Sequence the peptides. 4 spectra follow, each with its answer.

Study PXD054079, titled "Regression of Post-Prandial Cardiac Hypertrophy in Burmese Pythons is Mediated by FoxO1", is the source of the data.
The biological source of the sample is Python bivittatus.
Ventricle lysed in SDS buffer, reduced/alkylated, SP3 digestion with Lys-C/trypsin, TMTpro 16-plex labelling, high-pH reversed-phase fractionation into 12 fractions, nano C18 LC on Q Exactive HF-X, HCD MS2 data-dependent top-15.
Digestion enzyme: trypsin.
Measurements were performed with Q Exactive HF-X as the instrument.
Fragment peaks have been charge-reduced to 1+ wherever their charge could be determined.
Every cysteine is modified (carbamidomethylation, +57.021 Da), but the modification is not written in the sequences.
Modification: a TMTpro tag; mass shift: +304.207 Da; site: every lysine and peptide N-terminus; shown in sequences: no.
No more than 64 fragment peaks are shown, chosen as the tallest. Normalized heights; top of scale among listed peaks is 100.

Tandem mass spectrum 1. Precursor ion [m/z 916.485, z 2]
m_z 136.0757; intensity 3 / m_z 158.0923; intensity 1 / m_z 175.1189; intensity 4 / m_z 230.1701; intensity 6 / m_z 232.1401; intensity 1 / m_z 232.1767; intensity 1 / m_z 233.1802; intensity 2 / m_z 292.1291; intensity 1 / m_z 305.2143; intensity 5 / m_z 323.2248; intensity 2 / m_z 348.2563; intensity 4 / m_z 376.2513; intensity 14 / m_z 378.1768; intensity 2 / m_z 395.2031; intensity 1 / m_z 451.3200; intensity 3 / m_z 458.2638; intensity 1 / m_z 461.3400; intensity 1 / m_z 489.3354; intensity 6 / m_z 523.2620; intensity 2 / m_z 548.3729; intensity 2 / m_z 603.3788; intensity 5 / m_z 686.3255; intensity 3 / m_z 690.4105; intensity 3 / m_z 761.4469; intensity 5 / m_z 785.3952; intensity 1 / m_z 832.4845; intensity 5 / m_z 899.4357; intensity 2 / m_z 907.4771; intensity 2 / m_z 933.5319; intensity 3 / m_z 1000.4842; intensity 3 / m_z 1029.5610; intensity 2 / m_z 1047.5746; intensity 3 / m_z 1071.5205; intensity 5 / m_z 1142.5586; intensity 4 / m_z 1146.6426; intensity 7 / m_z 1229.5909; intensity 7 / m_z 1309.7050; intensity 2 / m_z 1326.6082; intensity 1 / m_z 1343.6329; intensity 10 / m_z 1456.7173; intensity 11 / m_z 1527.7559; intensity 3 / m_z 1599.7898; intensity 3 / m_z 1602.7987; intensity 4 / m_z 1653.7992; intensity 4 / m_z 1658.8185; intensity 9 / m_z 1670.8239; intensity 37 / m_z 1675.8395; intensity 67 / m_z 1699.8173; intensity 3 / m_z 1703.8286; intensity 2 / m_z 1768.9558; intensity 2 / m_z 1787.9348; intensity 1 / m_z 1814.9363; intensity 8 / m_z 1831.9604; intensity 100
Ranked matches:
1. ALNSAATNVYQYGR (prob. 99%)
Modified residues: only the fixed ones; Calculated monoisotopic mass: 1830.9549 Da; Cleavages seen: 13 of 13; Order not shown by the fragments: none
Fragment assignments:
m_z 136.0757; intensity 3; assignment imm(Y) / m_z 158.0923; intensity 1; assignment y1-NH3 / m_z 175.1189; intensity 4; assignment y1 / m_z 230.1701; intensity 6; assignment none / m_z 232.1401; intensity 1; assignment y2 / m_z 232.1767; intensity 1; assignment none / m_z 233.1802; intensity 2; assignment none / m_z 292.1291; intensity 1; assignment none / m_z 305.2143; intensity 5; assignment tag ion / m_z 323.2248; intensity 2; assignment none / m_z 348.2563; intensity 4; assignment a1 / m_z 376.2513; intensity 14; assignment b1 / m_z 378.1768; intensity 2; assignment y3-NH3 / m_z 395.2031; intensity 1; assignment y3 / m_z 451.3200; intensity 3; assignment none / m_z 458.2638; intensity 1; assignment none / m_z 461.3400; intensity 1; assignment a2 / m_z 489.3354; intensity 6; assignment b2 / m_z 523.2620; intensity 2; assignment y4 / m_z 548.3729; intensity 2; assignment none / m_z 603.3788; intensity 5; assignment b3 / m_z 686.3255; intensity 3; assignment y5 / m_z 690.4105; intensity 3; assignment b4 / m_z 761.4469; intensity 5; assignment b5 / m_z 785.3952; intensity 1; assignment y6 / m_z 832.4845; intensity 5; assignment b6 / m_z 899.4357; intensity 2; assignment y7 / m_z 907.4771; intensity 2; assignment precursor-H2O++ / m_z 933.5319; intensity 3; assignment b7 / m_z 1000.4842; intensity 3; assignment y8 / m_z 1029.5610; intensity 2; assignment b8-H2O / m_z 1047.5746; intensity 3; assignment b8 / m_z 1071.5205; intensity 5; assignment y9 / m_z 1142.5586; intensity 4; assignment y10 / m_z 1146.6426; intensity 7; assignment b9 / m_z 1229.5909; intensity 7; assignment y11 / m_z 1309.7050; intensity 2; assignment b10 / m_z 1326.6082; intensity 1; assignment y12-NH3 / m_z 1343.6329; intensity 10; assignment y12 / m_z 1456.7173; intensity 11; assignment y13 / m_z 1527.7559; intensity 3; assignment none / m_z 1599.7898; intensity 3; assignment none / m_z 1602.7987; intensity 4; assignment none / m_z 1653.7992; intensity 4; assignment none / m_z 1658.8185; intensity 9; assignment none / m_z 1670.8239; intensity 37; assignment none / m_z 1675.8395; intensity 67; assignment none / m_z 1699.8173; intensity 3; assignment none / m_z 1703.8286; intensity 2; assignment none / m_z 1768.9558; intensity 2; assignment none / m_z 1787.9348; intensity 1; assignment none / m_z 1814.9363; intensity 8; assignment none / m_z 1831.9604; intensity 100; assignment precursor

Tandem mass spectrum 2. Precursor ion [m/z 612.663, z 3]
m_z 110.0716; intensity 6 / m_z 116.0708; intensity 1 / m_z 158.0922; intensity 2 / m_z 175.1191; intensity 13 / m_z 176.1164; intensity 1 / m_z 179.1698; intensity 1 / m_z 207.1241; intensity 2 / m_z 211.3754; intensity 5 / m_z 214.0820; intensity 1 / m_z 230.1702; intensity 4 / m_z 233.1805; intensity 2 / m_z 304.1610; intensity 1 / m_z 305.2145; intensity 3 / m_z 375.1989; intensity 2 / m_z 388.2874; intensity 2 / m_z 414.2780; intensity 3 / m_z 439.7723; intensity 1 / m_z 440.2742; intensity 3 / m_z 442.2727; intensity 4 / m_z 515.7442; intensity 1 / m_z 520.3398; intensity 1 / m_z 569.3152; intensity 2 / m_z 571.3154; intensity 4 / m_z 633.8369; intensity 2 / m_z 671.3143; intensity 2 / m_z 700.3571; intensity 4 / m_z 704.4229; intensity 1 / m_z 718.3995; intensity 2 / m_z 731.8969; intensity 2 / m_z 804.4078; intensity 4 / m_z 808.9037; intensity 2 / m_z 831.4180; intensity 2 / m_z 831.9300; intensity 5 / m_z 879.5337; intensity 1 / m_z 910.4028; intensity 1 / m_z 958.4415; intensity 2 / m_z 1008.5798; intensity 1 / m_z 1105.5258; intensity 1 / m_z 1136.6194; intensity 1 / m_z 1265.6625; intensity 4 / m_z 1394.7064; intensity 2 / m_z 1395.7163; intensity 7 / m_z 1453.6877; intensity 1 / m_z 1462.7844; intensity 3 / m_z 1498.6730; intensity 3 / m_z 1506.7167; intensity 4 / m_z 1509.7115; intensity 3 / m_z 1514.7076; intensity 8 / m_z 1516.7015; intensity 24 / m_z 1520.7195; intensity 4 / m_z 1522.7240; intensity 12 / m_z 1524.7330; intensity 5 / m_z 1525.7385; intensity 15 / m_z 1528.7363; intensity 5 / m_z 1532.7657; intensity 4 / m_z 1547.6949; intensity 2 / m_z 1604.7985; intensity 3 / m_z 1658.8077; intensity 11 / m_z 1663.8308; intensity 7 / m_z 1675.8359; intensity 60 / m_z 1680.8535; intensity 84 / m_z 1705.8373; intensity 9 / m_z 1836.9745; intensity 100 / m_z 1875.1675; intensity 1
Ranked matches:
1. HEEEEAKAER (prob. 90%)
Modified residues: only the fixed ones; Calculated monoisotopic mass: 1834.9670 Da; Cleavages seen: 7 of 9; Order not shown by the fragments: A6-K7
Fragment assignments:
m_z 110.0716; intensity 6; assignment imm(H) / m_z 116.0708; intensity 1; assignment none / m_z 158.0922; intensity 2; assignment y1-NH3 / m_z 175.1191; intensity 13; assignment y1 / m_z 176.1164; intensity 1; assignment none / m_z 179.1698; intensity 1; assignment none / m_z 207.1241; intensity 2; assignment none / m_z 211.3754; intensity 5; assignment none / m_z 214.0820; intensity 1; assignment none / m_z 230.1702; intensity 4; assignment none / m_z 233.1805; intensity 2; assignment none / m_z 304.1610; intensity 1; assignment y2 / m_z 305.2145; intensity 3; assignment tag ion / m_z 375.1989; intensity 2; assignment y3 / m_z 388.2874; intensity 2; assignment none / m_z 414.2780; intensity 3; assignment a1 / m_z 439.7723; intensity 1; assignment y5++ / m_z 440.2742; intensity 3; assignment none / m_z 442.2727; intensity 4; assignment b1 / m_z 515.7442; intensity 1; assignment none / m_z 520.3398; intensity 1; assignment none / m_z 569.3152; intensity 2; assignment none / m_z 571.3154; intensity 4; assignment b2 / m_z 633.8369; intensity 2; assignment none / m_z 671.3143; intensity 2; assignment none / m_z 700.3571; intensity 4; assignment b3 / m_z 704.4229; intensity 1; assignment none / m_z 718.3995; intensity 2; assignment none / m_z 731.8969; intensity 2; assignment none / m_z 804.4078; intensity 4; assignment none / m_z 808.9037; intensity 2; assignment none / m_z 831.4180; intensity 2; assignment none / m_z 831.9300; intensity 5; assignment none / m_z 879.5337; intensity 1; assignment none / m_z 910.4028; intensity 1; assignment none / m_z 958.4415; intensity 2; assignment b5 / m_z 1008.5798; intensity 1; assignment none / m_z 1105.5258; intensity 1; assignment none / m_z 1136.6194; intensity 1; assignment y7 / m_z 1265.6625; intensity 4; assignment y8 / m_z 1394.7064; intensity 2; assignment y9 / m_z 1395.7163; intensity 7; assignment none / m_z 1453.6877; intensity 1; assignment none / m_z 1462.7844; intensity 3; assignment none / m_z 1498.6730; intensity 3; assignment none / m_z 1506.7167; intensity 4; assignment none / m_z 1509.7115; intensity 3; assignment none / m_z 1514.7076; intensity 8; assignment none / m_z 1516.7015; intensity 24; assignment none / m_z 1520.7195; intensity 4; assignment none / m_z 1522.7240; intensity 12; assignment none / m_z 1524.7330; intensity 5; assignment none / m_z 1525.7385; intensity 15; assignment none / m_z 1528.7363; intensity 5; assignment none / m_z 1532.7657; intensity 4; assignment none / m_z 1547.6949; intensity 2; assignment none / m_z 1604.7985; intensity 3; assignment none / m_z 1658.8077; intensity 11; assignment none / m_z 1663.8308; intensity 7; assignment none / m_z 1675.8359; intensity 60; assignment none / m_z 1680.8535; intensity 84; assignment none / m_z 1705.8373; intensity 9; assignment none / m_z 1836.9745; intensity 100; assignment none / m_z 1875.1675; intensity 1; assignment none

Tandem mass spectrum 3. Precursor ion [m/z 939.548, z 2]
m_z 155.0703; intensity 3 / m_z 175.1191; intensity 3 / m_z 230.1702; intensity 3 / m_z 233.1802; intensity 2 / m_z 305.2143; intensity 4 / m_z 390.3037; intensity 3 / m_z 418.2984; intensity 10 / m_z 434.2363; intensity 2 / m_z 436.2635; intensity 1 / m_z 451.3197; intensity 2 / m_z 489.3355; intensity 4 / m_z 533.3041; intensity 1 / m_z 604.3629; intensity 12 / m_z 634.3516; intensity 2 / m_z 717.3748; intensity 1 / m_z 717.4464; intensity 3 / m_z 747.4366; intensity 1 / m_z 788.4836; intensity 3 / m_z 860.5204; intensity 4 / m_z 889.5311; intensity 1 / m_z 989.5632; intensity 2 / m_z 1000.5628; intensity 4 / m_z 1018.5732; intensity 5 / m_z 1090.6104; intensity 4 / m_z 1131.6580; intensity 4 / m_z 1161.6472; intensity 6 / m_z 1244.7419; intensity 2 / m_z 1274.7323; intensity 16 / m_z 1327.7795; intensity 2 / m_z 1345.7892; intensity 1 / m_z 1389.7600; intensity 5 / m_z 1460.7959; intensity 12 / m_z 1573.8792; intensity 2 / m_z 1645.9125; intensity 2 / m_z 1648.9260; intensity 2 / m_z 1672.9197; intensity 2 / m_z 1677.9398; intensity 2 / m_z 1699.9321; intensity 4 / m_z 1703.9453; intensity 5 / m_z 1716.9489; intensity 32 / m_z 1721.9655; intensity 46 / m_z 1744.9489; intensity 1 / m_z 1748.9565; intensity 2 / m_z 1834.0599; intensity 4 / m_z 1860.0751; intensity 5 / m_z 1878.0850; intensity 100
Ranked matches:
1. LADLATELLTVATSR (prob. 99%)
Modified residues: only the fixed ones; Calculated monoisotopic mass: 1877.0794 Da; Cleavages seen: 12 of 14; Order not shown by the fragments: A12-S14
Fragment assignments:
m_z 155.0703; intensity 3; assignment none / m_z 175.1191; intensity 3; assignment y1 / m_z 230.1702; intensity 3; assignment none / m_z 233.1802; intensity 2; assignment none / m_z 305.2143; intensity 4; assignment tag ion / m_z 390.3037; intensity 3; assignment a1 / m_z 418.2984; intensity 10; assignment b1 / m_z 434.2363; intensity 2; assignment y4 / m_z 436.2635; intensity 1; assignment none / m_z 451.3197; intensity 2; assignment none / m_z 489.3355; intensity 4; assignment b2 / m_z 533.3041; intensity 1; assignment y5 / m_z 604.3629; intensity 12; assignment b3 / m_z 634.3516; intensity 2; assignment y6 / m_z 717.3748; intensity 1; assignment none / m_z 717.4464; intensity 3; assignment b4 / m_z 747.4366; intensity 1; assignment y7 / m_z 788.4836; intensity 3; assignment b5 / m_z 860.5204; intensity 4; assignment y8 / m_z 889.5311; intensity 1; assignment b6 / m_z 989.5632; intensity 2; assignment y9 / m_z 1000.5628; intensity 4; assignment b7-H2O / m_z 1018.5732; intensity 5; assignment b7 / m_z 1090.6104; intensity 4; assignment y10 / m_z 1131.6580; intensity 4; assignment b8 / m_z 1161.6472; intensity 6; assignment y11 / m_z 1244.7419; intensity 2; assignment b9 / m_z 1274.7323; intensity 16; assignment y12 / m_z 1327.7795; intensity 2; assignment b10-H2O / m_z 1345.7892; intensity 1; assignment b10 / m_z 1389.7600; intensity 5; assignment y13 / m_z 1460.7959; intensity 12; assignment y14 / m_z 1573.8792; intensity 2; assignment none / m_z 1645.9125; intensity 2; assignment none / m_z 1648.9260; intensity 2; assignment none / m_z 1672.9197; intensity 2; assignment none / m_z 1677.9398; intensity 2; assignment none / m_z 1699.9321; intensity 4; assignment none / m_z 1703.9453; intensity 5; assignment none / m_z 1716.9489; intensity 32; assignment none / m_z 1721.9655; intensity 46; assignment none / m_z 1744.9489; intensity 1; assignment none / m_z 1748.9565; intensity 2; assignment none / m_z 1834.0599; intensity 4; assignment none / m_z 1860.0751; intensity 5; assignment none / m_z 1878.0850; intensity 100; assignment precursor

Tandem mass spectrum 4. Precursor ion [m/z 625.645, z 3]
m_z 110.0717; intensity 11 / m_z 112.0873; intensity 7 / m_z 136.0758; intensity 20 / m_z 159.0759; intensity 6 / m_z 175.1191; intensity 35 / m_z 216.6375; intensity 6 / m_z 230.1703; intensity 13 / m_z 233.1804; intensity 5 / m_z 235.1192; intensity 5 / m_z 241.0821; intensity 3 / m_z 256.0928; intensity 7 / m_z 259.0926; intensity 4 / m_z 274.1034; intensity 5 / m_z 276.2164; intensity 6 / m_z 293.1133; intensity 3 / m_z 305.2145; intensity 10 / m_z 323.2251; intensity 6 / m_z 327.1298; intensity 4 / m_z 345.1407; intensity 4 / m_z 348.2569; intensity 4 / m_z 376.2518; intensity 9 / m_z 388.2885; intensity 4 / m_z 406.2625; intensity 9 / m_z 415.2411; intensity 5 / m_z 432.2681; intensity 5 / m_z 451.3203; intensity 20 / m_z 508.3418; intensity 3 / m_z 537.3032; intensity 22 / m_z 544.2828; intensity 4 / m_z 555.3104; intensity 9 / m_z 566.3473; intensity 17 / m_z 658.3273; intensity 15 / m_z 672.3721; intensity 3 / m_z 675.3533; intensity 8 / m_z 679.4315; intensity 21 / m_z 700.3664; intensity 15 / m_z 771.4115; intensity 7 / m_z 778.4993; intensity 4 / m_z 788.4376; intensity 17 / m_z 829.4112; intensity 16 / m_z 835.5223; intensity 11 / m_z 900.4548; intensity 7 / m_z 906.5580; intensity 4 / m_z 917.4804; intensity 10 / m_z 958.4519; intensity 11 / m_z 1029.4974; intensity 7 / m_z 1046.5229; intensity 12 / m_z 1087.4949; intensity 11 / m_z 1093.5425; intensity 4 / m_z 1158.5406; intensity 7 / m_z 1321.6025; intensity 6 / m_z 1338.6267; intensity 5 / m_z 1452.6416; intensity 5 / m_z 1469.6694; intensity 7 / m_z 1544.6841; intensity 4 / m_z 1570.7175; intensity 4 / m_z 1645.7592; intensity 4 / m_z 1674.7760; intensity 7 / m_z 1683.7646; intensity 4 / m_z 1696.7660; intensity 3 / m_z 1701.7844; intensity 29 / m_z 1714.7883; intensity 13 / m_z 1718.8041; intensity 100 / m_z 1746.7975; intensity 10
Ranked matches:
1. TMYEEEINETRR (prob. 99%)
Modified residues: only the fixed ones; Calculated monoisotopic mass: 1873.9165 Da; Cleavages seen: 9 of 11; Order not shown by the fragments: N8-E9, T10-R11
Fragment assignments:
m_z 110.0717; intensity 11; assignment none / m_z 112.0873; intensity 7; assignment imm(R-NH3) / m_z 136.0758; intensity 20; assignment imm(Y) / m_z 159.0759; intensity 6; assignment none / m_z 175.1191; intensity 35; assignment y1 / m_z 216.6375; intensity 6; assignment y3++ / m_z 230.1703; intensity 13; assignment none / m_z 233.1804; intensity 5; assignment none / m_z 235.1192; intensity 5; assignment none / m_z 241.0821; intensity 3; assignment int EE-H2O / m_z 256.0928; intensity 7; assignment none / m_z 259.0926; intensity 4; assignment int EE / m_z 274.1034; intensity 5; assignment none / m_z 276.2164; intensity 6; assignment none / m_z 293.1133; intensity 3; assignment int YE / m_z 305.2145; intensity 10; assignment tag ion / m_z 323.2251; intensity 6; assignment none / m_z 327.1298; intensity 4; assignment int NET-H2O / m_z 345.1407; intensity 4; assignment int NET / m_z 348.2569; intensity 4; assignment none / m_z 376.2518; intensity 9; assignment none / m_z 388.2885; intensity 4; assignment none / m_z 406.2625; intensity 9; assignment b1 / m_z 415.2411; intensity 5; assignment y3-NH3 / m_z 432.2681; intensity 5; assignment y3 / m_z 451.3203; intensity 20; assignment none / m_z 508.3418; intensity 3; assignment none / m_z 537.3032; intensity 22; assignment b2 / m_z 544.2828; intensity 4; assignment y4-NH3 / m_z 555.3104; intensity 9; assignment none / m_z 566.3473; intensity 17; assignment none / m_z 658.3273; intensity 15; assignment y5-NH3 / m_z 672.3721; intensity 3; assignment a3 / m_z 675.3533; intensity 8; assignment y5 / m_z 679.4315; intensity 21; assignment none / m_z 700.3664; intensity 15; assignment b3 / m_z 771.4115; intensity 7; assignment y6-NH3 / m_z 778.4993; intensity 4; assignment none / m_z 788.4376; intensity 17; assignment y6 / m_z 829.4112; intensity 16; assignment b4 / m_z 835.5223; intensity 11; assignment none / m_z 900.4548; intensity 7; assignment y7-NH3 / m_z 906.5580; intensity 4; assignment none / m_z 917.4804; intensity 10; assignment y7 / m_z 958.4519; intensity 11; assignment b5 / m_z 1029.4974; intensity 7; assignment y8-NH3 / m_z 1046.5229; intensity 12; assignment y8 / m_z 1087.4949; intensity 11; assignment b6 / m_z 1093.5425; intensity 4; assignment none / m_z 1158.5406; intensity 7; assignment y9-NH3 / m_z 1321.6025; intensity 6; assignment y10-NH3 / m_z 1338.6267; intensity 5; assignment y10 / m_z 1452.6416; intensity 5; assignment y11-NH3 / m_z 1469.6694; intensity 7; assignment y11 / m_z 1544.6841; intensity 4; assignment none / m_z 1570.7175; intensity 4; assignment none / m_z 1645.7592; intensity 4; assignment none / m_z 1674.7760; intensity 7; assignment none / m_z 1683.7646; intensity 4; assignment none / m_z 1696.7660; intensity 3; assignment none / m_z 1701.7844; intensity 29; assignment none / m_z 1714.7883; intensity 13; assignment none / m_z 1718.8041; intensity 100; assignment none / m_z 1746.7975; intensity 10; assignment none